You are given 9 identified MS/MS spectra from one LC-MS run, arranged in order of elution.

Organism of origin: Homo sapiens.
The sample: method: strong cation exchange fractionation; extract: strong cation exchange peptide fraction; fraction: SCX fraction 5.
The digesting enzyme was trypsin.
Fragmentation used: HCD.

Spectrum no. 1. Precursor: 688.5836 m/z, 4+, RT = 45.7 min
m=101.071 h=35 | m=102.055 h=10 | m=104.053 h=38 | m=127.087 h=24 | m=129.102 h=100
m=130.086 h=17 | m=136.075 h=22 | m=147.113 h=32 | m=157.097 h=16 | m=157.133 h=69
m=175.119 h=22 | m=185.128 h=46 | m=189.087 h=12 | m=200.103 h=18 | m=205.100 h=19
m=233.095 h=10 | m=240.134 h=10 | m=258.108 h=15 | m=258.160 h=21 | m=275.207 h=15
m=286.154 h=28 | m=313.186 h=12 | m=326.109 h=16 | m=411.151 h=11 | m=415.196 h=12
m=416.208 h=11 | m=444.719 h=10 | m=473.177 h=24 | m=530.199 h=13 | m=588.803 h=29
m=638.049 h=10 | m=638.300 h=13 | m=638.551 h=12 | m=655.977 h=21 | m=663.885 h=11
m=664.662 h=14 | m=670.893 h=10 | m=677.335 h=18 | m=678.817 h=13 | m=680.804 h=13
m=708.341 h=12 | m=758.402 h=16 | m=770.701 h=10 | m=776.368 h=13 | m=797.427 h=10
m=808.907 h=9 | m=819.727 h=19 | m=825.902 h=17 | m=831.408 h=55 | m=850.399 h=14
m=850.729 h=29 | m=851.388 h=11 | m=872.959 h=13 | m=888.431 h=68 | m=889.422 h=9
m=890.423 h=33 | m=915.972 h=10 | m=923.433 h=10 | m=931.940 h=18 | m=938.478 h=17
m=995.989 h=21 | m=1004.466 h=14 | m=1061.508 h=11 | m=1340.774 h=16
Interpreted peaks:
immonium Q 101.071
immonium E 102.055
immonium M 104.053
y1-H2O 129.102
y1-NH3 130.086
y1 147.113
a2 157.133
b2 185.128
y2 275.207
b3 313.186
y19 3+ 770.701
y14 2+ 872.959
y15 2+ 938.478
y16 2+ 995.989
y17 2+ 1061.508
Top candidate: LAQESTMDMENDKQQLDEKLEKK (prob. 90%)
Mods: none
Chemical formula: C113H191N31O44S2
Share of listed intensity explained: 34%
From protein: Myosin-8 (MYH8, P13535)
Taxon: Homo sapiens
Stretches of unproven order: L1-A2, S5-T6, E10-E21

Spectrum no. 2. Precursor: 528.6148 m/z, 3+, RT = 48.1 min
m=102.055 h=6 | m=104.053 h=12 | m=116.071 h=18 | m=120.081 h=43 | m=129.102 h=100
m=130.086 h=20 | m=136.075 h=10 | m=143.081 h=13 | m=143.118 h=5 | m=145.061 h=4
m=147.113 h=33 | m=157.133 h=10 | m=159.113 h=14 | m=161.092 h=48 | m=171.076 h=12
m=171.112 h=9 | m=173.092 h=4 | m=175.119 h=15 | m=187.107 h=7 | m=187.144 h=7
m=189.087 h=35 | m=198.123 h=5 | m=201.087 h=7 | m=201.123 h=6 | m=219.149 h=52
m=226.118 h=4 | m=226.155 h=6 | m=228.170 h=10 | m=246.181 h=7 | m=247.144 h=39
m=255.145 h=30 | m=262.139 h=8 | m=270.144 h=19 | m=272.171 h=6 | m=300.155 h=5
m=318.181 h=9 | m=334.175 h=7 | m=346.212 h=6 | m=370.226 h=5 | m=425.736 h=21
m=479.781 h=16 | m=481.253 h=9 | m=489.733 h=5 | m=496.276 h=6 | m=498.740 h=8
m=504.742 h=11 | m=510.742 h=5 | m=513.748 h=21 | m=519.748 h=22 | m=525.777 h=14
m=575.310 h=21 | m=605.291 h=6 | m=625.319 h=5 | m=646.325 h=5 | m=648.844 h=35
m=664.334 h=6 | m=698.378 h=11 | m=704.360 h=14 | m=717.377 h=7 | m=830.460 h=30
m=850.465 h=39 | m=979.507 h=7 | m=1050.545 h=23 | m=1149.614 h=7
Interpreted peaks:
immonium E 102.055
immonium F 120.081
y1-H2O 129.102
y1-NH3 130.086
immonium Y 136.075
VA-CO internal 143.118
y1 147.113
SV-CO internal 159.113
a2 161.092
b2-H2O 171.076
VA internal 171.112
AE-CO internal 173.092
SV internal 187.107
b2 189.087
AE internal 201.087
VF-CO internal 219.149
PK internal 226.155
y2-H2O 228.170
y2 246.181
VF internal 247.144
b3-H2O 270.144
VAE internal 300.155
FVA internal 318.181
SVF internal 334.175
VFV internal 346.212
y7 2+ 425.736
y8-H2O 2+ 481.253
y4 496.276
y9 2+ 525.777
y10 2+ 575.310
PKESY internal 605.291
y5 625.319
y11 2+ 648.844
y12 2+ 698.378
PKESYV internal 704.360
y7 850.465
y8 979.507
y9 1050.545
y10 1149.614
Top candidate: TSVFVAEPKESYVK (prob. 99%)
Mods: none
Chemical formula: C73H114N16O23
Share of listed intensity explained: 72%
From protein: Myosin-8 (MYH8, P13535)
Taxon: Homo sapiens
Stretches of unproven order: T1-S2, P8-K9, S11-Y12

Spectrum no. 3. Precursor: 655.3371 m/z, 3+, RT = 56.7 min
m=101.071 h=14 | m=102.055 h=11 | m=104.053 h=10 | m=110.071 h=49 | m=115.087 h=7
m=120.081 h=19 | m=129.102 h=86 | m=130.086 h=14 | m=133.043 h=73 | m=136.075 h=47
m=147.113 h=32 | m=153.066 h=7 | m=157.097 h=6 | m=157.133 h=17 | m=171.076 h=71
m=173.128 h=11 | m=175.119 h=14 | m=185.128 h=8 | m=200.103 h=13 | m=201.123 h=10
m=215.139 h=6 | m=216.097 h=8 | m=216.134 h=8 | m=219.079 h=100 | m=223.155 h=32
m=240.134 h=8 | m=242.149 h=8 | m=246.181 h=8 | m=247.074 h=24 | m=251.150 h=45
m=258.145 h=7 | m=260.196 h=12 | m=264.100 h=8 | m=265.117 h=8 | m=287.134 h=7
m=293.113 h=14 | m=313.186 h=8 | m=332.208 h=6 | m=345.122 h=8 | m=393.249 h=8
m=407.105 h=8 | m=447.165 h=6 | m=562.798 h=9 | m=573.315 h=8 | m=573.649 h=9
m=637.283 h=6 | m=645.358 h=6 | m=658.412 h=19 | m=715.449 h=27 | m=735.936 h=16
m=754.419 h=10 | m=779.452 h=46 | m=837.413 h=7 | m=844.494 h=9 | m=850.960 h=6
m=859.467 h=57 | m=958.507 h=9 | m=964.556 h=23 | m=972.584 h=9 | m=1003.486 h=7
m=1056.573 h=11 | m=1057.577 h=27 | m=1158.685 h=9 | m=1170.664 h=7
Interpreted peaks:
immonium Q 101.071
immonium E 102.055
immonium M 104.053
immonium F 120.081
y1-H2O 129.102
y1-NH3 130.086
immonium C(cam) 133.043
y1 147.113
a2 219.079
y2 246.181
b2 247.074
SAQ internal 287.134
AQL internal 313.186
y3 393.249
b3 407.105
C(cam)SAQ internal 447.165
y15 3+ 573.315
y15 3+ iso1 573.649
y6 715.449
y13 2+ 735.936
y14 2+ 779.452
y7 844.494
y15-NH3 2+ 850.960
y15 2+ 859.467
y8 972.584
y10 1158.685
Top candidate: DMC(cam)SAQLSVKEPPKFVK (prob. 99%)
Mods: carbamidomethylation on C3
Chemical formula: C86H142N22O26S2
Share of listed intensity explained: 52%
From protein: Titin (TTN, Q8WZ42)
Taxon: Homo sapiens
Stretches of unproven order: D1-M2, A5-L7, S8-V9, P12-K14

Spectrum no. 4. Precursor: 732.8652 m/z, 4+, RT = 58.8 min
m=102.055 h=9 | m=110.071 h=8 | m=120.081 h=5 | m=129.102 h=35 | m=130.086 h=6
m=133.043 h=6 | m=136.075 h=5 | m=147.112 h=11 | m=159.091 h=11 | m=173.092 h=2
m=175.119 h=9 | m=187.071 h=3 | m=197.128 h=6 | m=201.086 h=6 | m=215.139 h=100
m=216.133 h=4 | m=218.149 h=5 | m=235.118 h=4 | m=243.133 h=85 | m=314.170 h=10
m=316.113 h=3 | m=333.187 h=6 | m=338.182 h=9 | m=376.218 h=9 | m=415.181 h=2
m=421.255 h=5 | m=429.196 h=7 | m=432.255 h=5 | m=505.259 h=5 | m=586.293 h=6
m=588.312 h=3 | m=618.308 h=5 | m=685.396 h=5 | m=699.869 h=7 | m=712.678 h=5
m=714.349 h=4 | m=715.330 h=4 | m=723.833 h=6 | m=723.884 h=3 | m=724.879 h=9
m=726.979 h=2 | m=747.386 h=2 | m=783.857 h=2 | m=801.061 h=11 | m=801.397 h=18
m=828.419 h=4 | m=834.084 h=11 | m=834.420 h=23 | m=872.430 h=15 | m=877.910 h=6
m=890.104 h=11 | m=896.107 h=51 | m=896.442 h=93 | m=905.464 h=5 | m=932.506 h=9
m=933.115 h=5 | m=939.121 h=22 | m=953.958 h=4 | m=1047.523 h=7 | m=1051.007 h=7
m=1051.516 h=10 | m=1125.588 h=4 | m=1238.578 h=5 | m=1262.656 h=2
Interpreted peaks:
immonium E 102.055
y1-H2O 129.102
y1-NH3 130.086
y1 147.112
immonium W 159.091
TA internal 173.092
AD internal 187.071
EA internal 201.086
a2 215.139
SK internal 216.133
y2 218.149
b2 243.133
b3 314.170
EAD internal 316.113
y4 376.218
EADV internal 415.181
b4 429.196
y5 505.259
y11 2+ 588.312
y7 747.386
y22 3+ 801.061
y22 3+ iso1 801.397
b8 828.419
y23 3+ 834.084
y23 3+ iso1 834.420
y24 3+ 872.430
y25 3+ 896.107
y25 3+ iso1 896.442
y9 932.506
y26 3+ 939.121
y17 2+ 953.958
y10 1047.523
y19 2+ 1051.007
y19 2+ iso1 1051.516
y12 1262.656
Top candidate: LEADVSGRPPPTMEWSKDGKELEGTAK (prob. 99%)
Mods: none
Chemical formula: C126H202N34O44S
Share of listed intensity explained: 79%
From protein: Titin (TTN, Q8WZ42)
Taxon: Homo sapiens
Stretches of unproven order: S6-R8, P11-W15, G19-K20, E21-L22, G24-T25

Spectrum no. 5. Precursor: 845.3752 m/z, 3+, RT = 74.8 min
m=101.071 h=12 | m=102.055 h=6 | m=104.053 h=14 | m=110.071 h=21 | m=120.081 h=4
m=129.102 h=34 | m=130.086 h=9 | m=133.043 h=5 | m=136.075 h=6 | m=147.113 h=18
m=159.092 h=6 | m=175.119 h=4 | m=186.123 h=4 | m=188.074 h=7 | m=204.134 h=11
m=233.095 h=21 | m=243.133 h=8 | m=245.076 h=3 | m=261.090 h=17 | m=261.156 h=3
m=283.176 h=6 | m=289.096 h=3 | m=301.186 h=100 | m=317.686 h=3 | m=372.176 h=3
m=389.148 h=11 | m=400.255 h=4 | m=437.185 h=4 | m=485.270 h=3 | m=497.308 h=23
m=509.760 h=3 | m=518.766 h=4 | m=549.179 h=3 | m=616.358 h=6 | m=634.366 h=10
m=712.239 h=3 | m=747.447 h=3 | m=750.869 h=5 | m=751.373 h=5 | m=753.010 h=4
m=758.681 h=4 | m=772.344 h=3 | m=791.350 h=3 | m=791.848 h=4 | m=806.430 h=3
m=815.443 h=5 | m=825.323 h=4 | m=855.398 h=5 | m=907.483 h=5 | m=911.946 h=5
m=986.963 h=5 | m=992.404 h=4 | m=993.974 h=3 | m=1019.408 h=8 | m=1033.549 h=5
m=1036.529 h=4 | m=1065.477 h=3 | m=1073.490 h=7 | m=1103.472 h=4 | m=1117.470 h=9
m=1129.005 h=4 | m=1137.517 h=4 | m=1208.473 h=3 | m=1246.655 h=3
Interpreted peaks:
immonium Q 101.071
immonium E 102.055
immonium M 104.053
immonium H 110.071
y1-H2O 129.102
y1-NH3 130.086
immonium C(cam) 133.043
immonium Y 136.075
y1 147.113
immonium W 159.092
y2-H2O 186.123
y2 204.134
a2 233.095
DE internal 245.076
b2 261.090
y3-H2O 283.176
QC(cam) internal 289.096
y3 301.186
y6 2+ 317.686
b3 389.148
y4 400.255
C(cam)YL internal 437.185
y5 497.308
y9-H2O 2+ 509.760
y9 2+ 518.766
b4 549.179
y6 634.366
b5 712.239
y7 747.447
y18 3+ 758.681
y13 2+ 791.350
y13 2+ iso1 791.848
b6 825.323
y14 2+ 855.398
y8 907.483
y15 2+ 911.946
b15 2+ 1019.408
y9 1036.529
y17 2+ 1073.490
b17 2+ 1117.470
y18-NH3 2+ 1129.005
y18 2+ 1137.517
Top candidate: MEQC(cam)YLKWDEDEC(cam)IHPVPGK (prob. 99%)
Mods: carbamidomethylation on C4 and carbamidomethylation on C13
Chemical formula: C110H164N28O35S3
Share of listed intensity explained: 82%
From protein: Fibrillin-2 (FBN2, P35556)
Taxon: Homo sapiens
Stretches of unproven order: M1-E2, W8-D11

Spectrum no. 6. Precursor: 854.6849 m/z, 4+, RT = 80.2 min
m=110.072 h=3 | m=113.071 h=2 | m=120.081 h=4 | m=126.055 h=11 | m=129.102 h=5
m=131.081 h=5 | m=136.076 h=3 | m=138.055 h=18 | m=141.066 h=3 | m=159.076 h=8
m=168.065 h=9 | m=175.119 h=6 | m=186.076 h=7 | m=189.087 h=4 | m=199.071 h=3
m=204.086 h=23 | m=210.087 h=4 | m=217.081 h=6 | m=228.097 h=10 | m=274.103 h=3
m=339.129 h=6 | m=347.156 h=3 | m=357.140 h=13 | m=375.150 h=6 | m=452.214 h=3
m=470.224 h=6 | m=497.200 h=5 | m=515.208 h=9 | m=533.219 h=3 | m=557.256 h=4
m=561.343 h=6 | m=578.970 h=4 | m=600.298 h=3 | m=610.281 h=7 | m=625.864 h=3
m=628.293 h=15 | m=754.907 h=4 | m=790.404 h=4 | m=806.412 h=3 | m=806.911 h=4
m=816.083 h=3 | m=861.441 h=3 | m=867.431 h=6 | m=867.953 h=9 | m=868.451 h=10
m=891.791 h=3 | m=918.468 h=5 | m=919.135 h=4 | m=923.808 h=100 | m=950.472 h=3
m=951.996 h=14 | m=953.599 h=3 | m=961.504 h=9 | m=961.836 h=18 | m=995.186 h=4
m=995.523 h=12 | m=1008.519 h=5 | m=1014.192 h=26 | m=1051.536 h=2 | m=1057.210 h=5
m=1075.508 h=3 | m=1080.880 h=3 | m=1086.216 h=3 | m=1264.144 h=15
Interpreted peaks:
a2 131.081
b2-H2O 141.066
b2 159.076
y1 175.119
SE-CO internal 189.087
SE-H2O internal 199.071
SE internal 217.081
b3-H2O 228.097
SEG internal 274.103
a4 347.156
b4-H2O 357.140
b4 375.150
b6-H2O 515.208
b6 533.219
y9 2+ 561.343
y14 3+ 578.970
y10 2+ 625.864
b7-H2O 628.293
y12 2+ 754.907
y14 2+ 867.953
y14 2+ iso1 868.451
y23 3+ 923.808
y16 2+ 951.996
y24 3+ 961.504
y24 3+ iso1 961.836
y25 3+ 995.186
y25 3+ iso1 995.523
y26 3+ 1014.192
y27 3+ 1057.210
y28 3+ 1086.216
y21-NH3 2+ 1264.144
Top candidate: ASSEGTIPQVQREEPAPEEEEPLLLQRPER at M+1 (prob. 90%)
Mods: none
Chemical formula: C145H236N42O53
Share of listed intensity explained: 66%
From protein: U3 small nucleolar RNA-associated protein 14 homolog A (UTP14A, Q9BVJ6)
Taxon: Homo sapiens
Stretches of unproven order: A1-S2, P8-E14, P15-A16, P17-E18, P22-E29

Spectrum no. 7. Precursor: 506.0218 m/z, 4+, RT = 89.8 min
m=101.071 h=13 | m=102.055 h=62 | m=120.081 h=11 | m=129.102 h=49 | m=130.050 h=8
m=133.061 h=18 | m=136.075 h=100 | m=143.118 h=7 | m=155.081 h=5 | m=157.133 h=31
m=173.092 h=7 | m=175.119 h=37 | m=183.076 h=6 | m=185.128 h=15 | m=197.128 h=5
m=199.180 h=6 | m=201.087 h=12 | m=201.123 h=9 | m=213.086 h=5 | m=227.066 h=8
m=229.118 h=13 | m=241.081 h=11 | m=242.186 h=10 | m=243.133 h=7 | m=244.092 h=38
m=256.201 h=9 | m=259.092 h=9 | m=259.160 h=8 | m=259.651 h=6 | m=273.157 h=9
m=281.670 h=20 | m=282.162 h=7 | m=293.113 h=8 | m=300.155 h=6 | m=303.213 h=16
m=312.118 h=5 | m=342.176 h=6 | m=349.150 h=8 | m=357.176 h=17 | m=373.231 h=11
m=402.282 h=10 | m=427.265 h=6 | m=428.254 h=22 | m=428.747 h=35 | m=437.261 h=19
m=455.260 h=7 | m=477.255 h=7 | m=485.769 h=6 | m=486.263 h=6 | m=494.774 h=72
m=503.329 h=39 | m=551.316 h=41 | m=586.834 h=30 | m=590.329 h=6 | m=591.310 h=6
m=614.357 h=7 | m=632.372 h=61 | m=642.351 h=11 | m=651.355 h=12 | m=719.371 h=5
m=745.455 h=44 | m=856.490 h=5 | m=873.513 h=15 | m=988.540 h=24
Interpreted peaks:
immonium Q 101.071
immonium E 102.055
immonium Y 136.075
AL-CO internal 157.133
EA-CO internal 173.092
y1 175.119
EA-H2O internal 183.076
AL internal 185.128
EA internal 201.087
TV internal 201.123
LD internal 229.118
EE-H2O internal 241.081
b2 242.186
LE internal 243.133
DQ internal 244.092
EE internal 259.092
YE internal 293.113
ALD internal 300.155
y2 303.213
NAY internal 349.150
LDQ internal 357.176
y6 2+ 373.231
y3 402.282
b4 427.265
y7-H2O 2+ 428.254
y7-NH3 2+ 428.747
y7 2+ 437.261
y8-H2O 2+ 485.769
y8-NH3 2+ 486.263
y8 2+ 494.774
y4 503.329
y9 2+ 551.316
y10 2+ 586.834
b5 590.329
y5-H2O 614.357
y5 632.372
y11-H2O 2+ 642.351
y11 2+ 651.355
b6 719.371
y6 745.455
y7-NH3 856.490
y7 873.513
y8 988.540
Top candidate: LKNAYEEALDQLETVKR at M+1 (prob. 90%)
Mods: none
Chemical formula: C88H146N24O30
Share of listed intensity explained: 81%
From protein: Myosin-3 (MYH3, P11055)
Taxon: Homo sapiens
Stretches of unproven order: L1-K2, N3-A4

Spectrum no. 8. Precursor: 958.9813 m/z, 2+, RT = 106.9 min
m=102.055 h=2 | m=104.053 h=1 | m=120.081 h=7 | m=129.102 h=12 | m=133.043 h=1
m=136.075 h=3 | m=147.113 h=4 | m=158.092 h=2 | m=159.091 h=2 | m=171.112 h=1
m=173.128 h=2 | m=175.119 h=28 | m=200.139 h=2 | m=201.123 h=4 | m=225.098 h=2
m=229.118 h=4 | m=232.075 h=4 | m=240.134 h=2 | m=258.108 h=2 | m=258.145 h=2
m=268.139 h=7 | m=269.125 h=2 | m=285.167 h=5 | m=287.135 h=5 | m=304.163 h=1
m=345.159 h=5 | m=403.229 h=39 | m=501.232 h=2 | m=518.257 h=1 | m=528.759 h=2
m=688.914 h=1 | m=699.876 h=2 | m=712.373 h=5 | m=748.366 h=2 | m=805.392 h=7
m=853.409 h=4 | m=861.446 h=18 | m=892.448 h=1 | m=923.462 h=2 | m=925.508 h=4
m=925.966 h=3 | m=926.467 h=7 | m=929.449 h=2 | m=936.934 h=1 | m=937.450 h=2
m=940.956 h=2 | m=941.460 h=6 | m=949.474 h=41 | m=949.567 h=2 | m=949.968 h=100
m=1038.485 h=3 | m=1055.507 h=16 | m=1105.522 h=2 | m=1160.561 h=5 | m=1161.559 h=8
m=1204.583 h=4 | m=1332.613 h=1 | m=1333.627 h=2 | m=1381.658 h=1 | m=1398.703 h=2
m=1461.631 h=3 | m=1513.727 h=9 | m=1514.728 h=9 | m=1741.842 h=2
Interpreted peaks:
immonium E 102.055
immonium M 104.053
y1-NH3 158.092
y1 175.119
EV-CO internal 201.123
EV internal 229.118
b2-NH3 268.139
b2 285.167
y2-NH3 287.135
y2 304.163
y3 403.229
y4-NH3 501.232
y4 518.257
b6 712.373
y6 748.366
y7 861.446
b8-NH3 923.462
precursor-H2O 2+ 949.474
precursor-NH3 2+ 949.968
b9-NH3 1038.485
b9 1055.507
y9 1105.522
y10 1204.583
y11 1333.627
b12 1398.703
b13 1513.727
b13 iso1 1514.728
b15 1741.842
Top candidate: QRLQGEVEDLMVDVER at M+1 (prob. 90%)
Mods: none
Chemical formula: C79H134N24O29S
Share of listed intensity explained: 73%
From protein: Myosin-3 (MYH3, P11055)
Taxon: Homo sapiens
Stretches of unproven order: Q1-R2, L3-G5, E8-D9, M11-V12

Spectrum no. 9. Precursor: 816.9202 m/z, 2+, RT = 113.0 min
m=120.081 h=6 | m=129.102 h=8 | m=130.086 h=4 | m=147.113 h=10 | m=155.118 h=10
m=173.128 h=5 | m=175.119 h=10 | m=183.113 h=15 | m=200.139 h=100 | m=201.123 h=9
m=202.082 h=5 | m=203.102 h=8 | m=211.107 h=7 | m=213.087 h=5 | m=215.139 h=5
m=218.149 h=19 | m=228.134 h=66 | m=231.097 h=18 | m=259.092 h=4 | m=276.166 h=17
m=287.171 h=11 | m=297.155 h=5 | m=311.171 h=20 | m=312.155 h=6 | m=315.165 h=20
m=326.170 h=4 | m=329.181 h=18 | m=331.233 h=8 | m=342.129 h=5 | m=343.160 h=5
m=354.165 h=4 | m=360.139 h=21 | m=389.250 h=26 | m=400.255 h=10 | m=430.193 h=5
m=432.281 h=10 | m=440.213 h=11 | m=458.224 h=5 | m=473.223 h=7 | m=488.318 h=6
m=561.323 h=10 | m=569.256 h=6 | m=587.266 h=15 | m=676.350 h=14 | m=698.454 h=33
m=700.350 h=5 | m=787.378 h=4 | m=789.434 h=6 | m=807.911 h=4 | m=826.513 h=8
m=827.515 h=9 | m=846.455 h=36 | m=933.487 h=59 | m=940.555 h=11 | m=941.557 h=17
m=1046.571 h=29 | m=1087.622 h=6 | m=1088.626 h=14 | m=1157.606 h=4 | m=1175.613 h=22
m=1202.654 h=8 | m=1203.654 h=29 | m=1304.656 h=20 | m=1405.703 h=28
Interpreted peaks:
y1-H2O 129.102
y1-NH3 130.086
y1 147.113
a2 200.139
y2-NH3 201.123
TE-CO internal 203.102
b2-NH3 211.107
TE-H2O internal 213.087
LT internal 215.139
y2 218.149
b2 228.134
TE internal 231.097
EE internal 259.092
b3-H2O 311.171
b3-NH3 312.155
b3 329.181
y3 331.233
TEE-H2O internal 342.129
TEE internal 360.139
y4 432.281
b4-H2O 440.213
b4 458.224
LTEE internal 473.223
y5 561.323
b5-H2O 569.256
b5 587.266
y6 676.350
b6 700.350
b7 787.378
y7 789.434
precursor-H2O 2+ 807.911
y8 846.455
y9 933.487
y10 1046.571
y11-H2O 1157.606
y11 1175.613
y12 1304.656
y13 1405.703
Top candidate: NLTEELSGLDETIAK (prob. 99%)
Mods: none
Chemical formula: C69H117N17O28
Share of listed intensity explained: 68%
From protein: Myosin-3 (MYH3, P11055)
Taxon: Homo sapiens
Stretches of unproven order: N1-L2